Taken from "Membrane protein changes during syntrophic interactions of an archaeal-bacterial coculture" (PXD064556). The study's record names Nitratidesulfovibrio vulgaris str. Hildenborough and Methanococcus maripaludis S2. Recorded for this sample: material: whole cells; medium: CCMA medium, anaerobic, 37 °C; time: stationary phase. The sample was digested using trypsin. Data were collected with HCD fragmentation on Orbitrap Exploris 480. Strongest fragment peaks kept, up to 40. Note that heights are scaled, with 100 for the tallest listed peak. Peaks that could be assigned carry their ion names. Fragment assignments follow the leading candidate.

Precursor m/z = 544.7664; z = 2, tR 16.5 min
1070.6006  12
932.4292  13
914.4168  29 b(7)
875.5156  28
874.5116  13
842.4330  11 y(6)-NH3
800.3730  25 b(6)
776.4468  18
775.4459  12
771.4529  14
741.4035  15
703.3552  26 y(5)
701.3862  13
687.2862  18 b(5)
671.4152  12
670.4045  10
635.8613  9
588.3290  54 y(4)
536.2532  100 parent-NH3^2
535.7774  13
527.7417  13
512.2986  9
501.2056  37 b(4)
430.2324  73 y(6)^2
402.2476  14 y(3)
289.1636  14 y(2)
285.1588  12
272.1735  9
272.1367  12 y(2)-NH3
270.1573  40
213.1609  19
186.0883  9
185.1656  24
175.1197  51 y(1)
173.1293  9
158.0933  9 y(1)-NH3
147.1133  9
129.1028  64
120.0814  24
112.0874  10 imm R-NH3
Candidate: NDRDWLNR
Confidence: high
Lower-ranked matches: none found
Modifications: none; Formula: C45H69N17O15; Theoretical neutral mass: 1087.5159 Da; Matched intensity: 53%; Bonds covered: 6 of 7; From protein: succinate dehydrogenase (fdrA, Q726C9); Protein positions: 558-565; Order taken from the database: N1-D2